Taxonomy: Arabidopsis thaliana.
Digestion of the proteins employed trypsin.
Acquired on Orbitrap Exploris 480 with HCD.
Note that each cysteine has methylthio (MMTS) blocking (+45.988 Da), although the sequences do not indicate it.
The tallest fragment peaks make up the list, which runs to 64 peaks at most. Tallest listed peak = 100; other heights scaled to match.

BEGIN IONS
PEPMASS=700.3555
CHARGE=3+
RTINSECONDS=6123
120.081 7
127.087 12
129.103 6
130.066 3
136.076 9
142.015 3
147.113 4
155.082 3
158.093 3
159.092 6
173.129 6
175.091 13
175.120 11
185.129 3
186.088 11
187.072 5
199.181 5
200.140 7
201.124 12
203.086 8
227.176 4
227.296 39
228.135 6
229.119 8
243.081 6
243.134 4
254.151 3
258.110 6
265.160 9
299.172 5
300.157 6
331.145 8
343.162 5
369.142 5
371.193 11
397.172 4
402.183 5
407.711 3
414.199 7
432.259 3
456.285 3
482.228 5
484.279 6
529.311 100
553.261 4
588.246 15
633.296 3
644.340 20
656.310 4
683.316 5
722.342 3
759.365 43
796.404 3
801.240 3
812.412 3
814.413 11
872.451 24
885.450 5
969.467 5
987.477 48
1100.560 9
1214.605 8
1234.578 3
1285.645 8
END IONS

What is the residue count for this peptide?
20 residues long.

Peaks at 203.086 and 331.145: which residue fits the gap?
A gap of 128.059 fits glutamine (Q), residue mass 128.059.

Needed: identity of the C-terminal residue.
That is arginine (R).

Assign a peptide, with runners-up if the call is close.
AMQAGELIANLDLDDPSAVR - 99%

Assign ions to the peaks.
y1-17 at 158.09, a2 at 175.09, y1 at 175.12, IA internal at 185.13, AN internal at 186.09, GE internal at 187.07, LI-28 internal at 199.18, NL-28 internal at 200.14, LD-28 internal at 201.12, b2 at 203.09, LI internal at 227.18, NL internal at 228.14, LD internal at 229.12, EL internal at 243.13, AGE internal at 258.11, y5^2 at 265.16, IAN internal at 299.17, GEL internal at 300.16, b3 at 331.15, NLD internal at 343.16, AGEL internal at 371.19, b4 at 402.18, ANLD internal at 414.20, y4 at 432.26, y5 at 529.31, b6 at 588.25, y6 at 644.34, b7-18 at 683.32, y7 at 759.37, b8-18 at 796.40, y15-17^2 at 812.41, b8 at 814.41, y8 at 872.45, b9 at 885.45, y9-18 at 969.47, y9 at 987.48, y10 at 1100.56, y11 at 1214.61, y12 at 1285.65

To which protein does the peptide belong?
Acetyl-CoA carboxylase 1 (ACC1, Q38970), residues 733 to 752 (not unique: other genes encoding it, 3).

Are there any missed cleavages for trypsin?
No.

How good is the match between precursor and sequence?
The mass error is +3.9 ppm, as the calculated m/z is 700.3528.